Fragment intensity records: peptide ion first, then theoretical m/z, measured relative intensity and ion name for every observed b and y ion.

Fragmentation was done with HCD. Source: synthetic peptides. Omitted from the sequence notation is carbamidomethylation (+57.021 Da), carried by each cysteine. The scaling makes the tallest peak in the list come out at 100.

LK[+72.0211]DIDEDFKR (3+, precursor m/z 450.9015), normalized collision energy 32
[175.12,90] y1 | [225.64,72] y3++ | [283.16,19] y4++ | [303.21,23] y2 | [314.21,63] b2 |
[329.18,5] b5++ | [347.68,30] y5++ | [405.19,24] y6++ | [429.23,86] b3 | [450.28,44] y3 |
[461.74,43] y7++ | [519.25,76] y8++ | [542.32,14] b4 | [565.31,35] y4 | [619.31,68] y9++ |
[657.35,11] b5 | [694.35,45] y5 | [786.39,3] b6 | [809.38,100] y6 | [922.46,29] y7 |
[1037.49,16] y8 | [1048.48,7] b8

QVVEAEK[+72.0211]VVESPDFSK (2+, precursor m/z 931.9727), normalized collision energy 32
[147.11,29] y1 | [228.13,100] b2 | [234.14,14] y2 | [327.20,34] b3 | [381.21,18] y3 |
[456.25,15] b4 | [496.24,1] y4 | [593.29,93] y5 | [604.31,2] y10++ | [656.33,12] b6 |
[680.33,65] y6 | [684.36,1] b12++ | [704.35,2] y12++ | [809.37,55] y7 | [815.40,1] b14++ |
[818.41,1] y14++ | [856.44,12] b7 | [908.44,91] y8 | [955.51,1] b8 | [1007.50,49] y9 |
[1054.58,4] b9 | [1207.62,32] y10 | [1336.66,40] y11 | [1407.70,20] y12 | [1536.74,24] y13 |
[1629.80,2] b14 | [1635.81,18] y14

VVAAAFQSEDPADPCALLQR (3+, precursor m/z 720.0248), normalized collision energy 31
[175.12,19] y1 | [199.14,18] b2 | [270.18,9] b3 | [303.18,16] y2 | [341.22,9] b4 |
[380.71,1] y6++ | [412.26,9] b5 | [416.26,28] y3 | [429.24,47] y7++ | [486.75,2] y8++ |
[529.35,11] y4 | [559.32,6] b6 | [570.80,2] y10++ | [600.38,35] y5 | [628.31,2] y11++ |
[687.38,10] b7 | [760.41,19] y6 | [774.41,5] b8 | [857.47,100] y7 | [903.46,6] b9 |
[909.43,1] y16++ | [972.49,16] y8 | [980.47,1] y18++ | [1018.48,8] b10 | [1043.53,5] y9 |
[1140.58,15] y10 | [1255.61,4] y11 | [1301.60,2] b13 | [1471.68,1] y13

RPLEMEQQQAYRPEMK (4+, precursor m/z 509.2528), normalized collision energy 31
[147.11,47] y1 | [204.10,1] y3++ | [248.65,4] b4++ | [252.63,5] y4++ | [254.16,31] b2 |
[278.15,25] y2 | [314.17,5] b5++ | [330.68,2] y5++ | [367.25,32] b3 | [378.69,8] b6++ |
[407.20,3] y3 | [442.72,2] b7++ | [447.73,3] y7++ | [496.29,100] b4 | [504.25,12] y4 |
[511.76,6] y8++ | [575.79,7] y9++ | [627.33,55] b5 | [639.82,26] y10++ | [660.35,12] y5 |
[687.83,9] b11++ | [704.34,24] y11++ | [756.37,18] b6 | [823.41,18] y6 | [878.93,3] b14++ |
[884.43,1] b7 | [894.45,34] y7 | [1022.51,8] y8

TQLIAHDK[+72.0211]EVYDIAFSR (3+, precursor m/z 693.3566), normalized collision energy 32
[175.12,43] y1 | [230.11,100] b2 | [262.15,18] y2 | [409.22,21] y3 | [436.22,3] y7++ |
[456.28,6] b4 | [480.26,59] y4 | [490.26,6] b8++ | [527.32,3] b5 | [554.79,6] b9++ |
[593.34,83] y5 | [664.38,11] b6 | [708.37,69] y6 | [743.36,22] b12++ | [776.38,52] y12++ |
[779.40,6] b7 | [811.89,30] y13++ | [868.44,17] y14++ | [871.43,94] y7 | [924.98,45] y15++ |
[952.48,3] b16++ | [970.50,25] y8 | [979.52,6] b8 | [989.01,5] y16++ | [1099.54,3] y9 |
[1108.56,27] b9 | [1207.63,12] b10 | [1299.66,11] y10 | [1414.68,16] y11 | [1485.72,3] b12 |
[1551.74,5] y12 | [1622.78,3] y13

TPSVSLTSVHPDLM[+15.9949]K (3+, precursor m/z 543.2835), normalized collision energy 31
[147.11,84] y1 | [199.11,85] b2 | [286.14,38] b3 | [294.15,12] y2 | [310.16,30] y5++ |
[378.69,36] y6++ | [407.23,40] y3 | [428.22,3] y7++ | [471.74,3] y8++ | [505.27,16] b10++ |
[522.26,32] y4 | [522.26,32] y9++ | [578.81,4] y10++ | [585.32,7] b6 | [611.31,2] b12++ |
[619.31,100] y5 | [622.32,83] y11++ | [671.86,31] y12++ | [686.37,3] b7 | [715.37,47] y13++ |
[741.37,2] b14++ | [756.37,52] y6 | [763.90,19] y14++ | [855.44,21] y7 | [872.47,13] b9 |
[942.47,23] y8 | [1009.53,8] b10 | [1043.52,9] y9 | [1156.60,11] y10 | [1243.64,8] y11 |
[1429.74,1] y13

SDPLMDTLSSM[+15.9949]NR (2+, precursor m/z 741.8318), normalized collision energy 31
[175.12,43] y1 | [203.07,19] b2 | [300.12,80] b3 | [413.20,70] b4 | [436.20,10] y3 |
[470.21,8] y8++ | [523.23,31] y4 | [544.24,19] b5 | [592.28,11] y10++ | [610.26,94] y5 |
[640.80,53] y11++ | [659.27,3] b6 | [698.32,2] y12++ | [723.35,49] y6 | [760.32,5] b7 |
[824.39,42] y7 | [873.40,12] b8 | [939.42,100] y8 | [1070.46,84] y9 | [1183.54,14] y10 |
[1280.60,14] y11

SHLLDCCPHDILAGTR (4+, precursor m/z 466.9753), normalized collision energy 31
[138.59,1] y2++ | [167.10,4] y3++ | [175.12,29] y1 | [202.62,4] y4++ | [225.10,47] b2 |
[226.14,1] b4++ | [276.17,10] y2 | [283.65,1] b5++ | [327.18,9] y9+++ | [333.19,60] y3 |
[338.18,27] b3 | [363.67,4] b6++ | [404.23,100] y4 | [441.74,5] y8++ | [450.20,8] b11+++ |
[451.27,6] b4 | [517.31,5] y5 | [560.74,6] b9++ | [566.29,11] b5 | [593.29,1] y15+++ |
[618.25,71] b10++ | [650.30,1] y11++ | [674.79,25] b11++ | [726.32,4] b6 | [731.33,6] b12++ |
[745.42,4] y7 | [764.36,1] y13++ | [882.48,1] y8 | [886.35,4] b7 | [983.41,1] b8 |
[1120.47,1] b9 | [1235.49,1] b10

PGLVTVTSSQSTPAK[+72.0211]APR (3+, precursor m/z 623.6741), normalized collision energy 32
[155.08,13] b2 | [172.11,1] y3++ | [175.12,13] y1 | [268.17,19] b3 | [272.17,8] y2 |
[307.68,1] y5++ | [343.21,14] y3 | [356.21,37] y6++ | [367.23,13] b4 | [468.28,12] b5 |
[543.32,15] y4 | [567.35,10] b6 | [614.36,12] y5 | [668.40,5] b7 | [711.41,100] y6 |
[755.43,2] b8 | [812.46,12] y7 | [842.46,7] b9 | [899.49,14] y8 | [970.52,1] b10 |
[1027.55,1] y9 | [1114.59,1] y10 | [1158.60,1] b12 | [1201.62,1] y11 | [1302.66,1] y12